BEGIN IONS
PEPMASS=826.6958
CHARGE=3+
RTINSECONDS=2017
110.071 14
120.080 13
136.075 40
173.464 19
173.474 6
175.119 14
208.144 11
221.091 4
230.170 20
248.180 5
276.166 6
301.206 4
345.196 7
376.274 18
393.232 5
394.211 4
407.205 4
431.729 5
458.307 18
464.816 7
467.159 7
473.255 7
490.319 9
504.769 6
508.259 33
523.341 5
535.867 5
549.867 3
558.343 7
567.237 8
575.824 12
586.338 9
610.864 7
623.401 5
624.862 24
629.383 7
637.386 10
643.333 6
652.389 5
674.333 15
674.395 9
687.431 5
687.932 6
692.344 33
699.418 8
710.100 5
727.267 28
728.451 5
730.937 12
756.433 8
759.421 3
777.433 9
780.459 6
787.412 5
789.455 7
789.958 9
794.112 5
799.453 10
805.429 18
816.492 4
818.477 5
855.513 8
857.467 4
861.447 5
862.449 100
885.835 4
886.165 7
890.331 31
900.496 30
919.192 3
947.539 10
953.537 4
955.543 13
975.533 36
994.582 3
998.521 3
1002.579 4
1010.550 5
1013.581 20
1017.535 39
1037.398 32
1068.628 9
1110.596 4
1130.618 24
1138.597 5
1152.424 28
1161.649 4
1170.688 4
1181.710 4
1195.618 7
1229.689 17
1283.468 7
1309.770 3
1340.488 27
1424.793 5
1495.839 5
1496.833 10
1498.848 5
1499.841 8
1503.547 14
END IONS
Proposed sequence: [TMT6plex]-YDPSIGIYGMDFYC[Carbamidomethyl]C[Carbamidomethyl]MTR
Conf.: secure
Close rivals: none found
Modifications: a TMT 6/10/11-plex tag on the N-terminus, carbamidomethylation on C14 and carbamidomethylation on C15 | Molecular formula: C106[13C]4H161N24[15N]O32S4 | Calculated monoisotopic mass: 2477.0727 Da | Mass error: -2.9 ppm | Share of listed intensity explained: 48% | Backbone bonds with an ion: 16 of 17 | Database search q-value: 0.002 | Protein: Large ribosomal subunit protein uL5 (HT_0072970, G0SHQ2) | Residues: 117-134
Matched peaks:
y1 175.119
y2 276.166
y3 407.205
y4 567.237
y5 727.267
y6 890.331
y7 1037.398
y8 1152.424
y9 1283.468
y10 1340.488
y11 1503.547
b1 393.232
b2 508.259
b4 692.344
b5 805.429
b6 862.449
b7 975.533
b8 1138.597
b9 1195.618
b4-H2O 674.333
b5-H2O 787.412
a5 777.433
a7 947.539
a8 1110.596
int(YG) 221.091
int(YGMD) 467.159
immonium F 120.080
immonium Y 136.075
tag ion 230.170

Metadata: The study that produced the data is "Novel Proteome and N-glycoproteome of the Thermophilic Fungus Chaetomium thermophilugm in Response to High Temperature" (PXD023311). organism=Thermochaetoides thermophila. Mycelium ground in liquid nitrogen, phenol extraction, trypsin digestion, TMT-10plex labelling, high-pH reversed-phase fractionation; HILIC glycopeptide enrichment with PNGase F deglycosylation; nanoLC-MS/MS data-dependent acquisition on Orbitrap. Cleavage enzyme: trypsin. Tandem mass spectra were obtained on Q Exactive Plus by means of HCD fragmentation.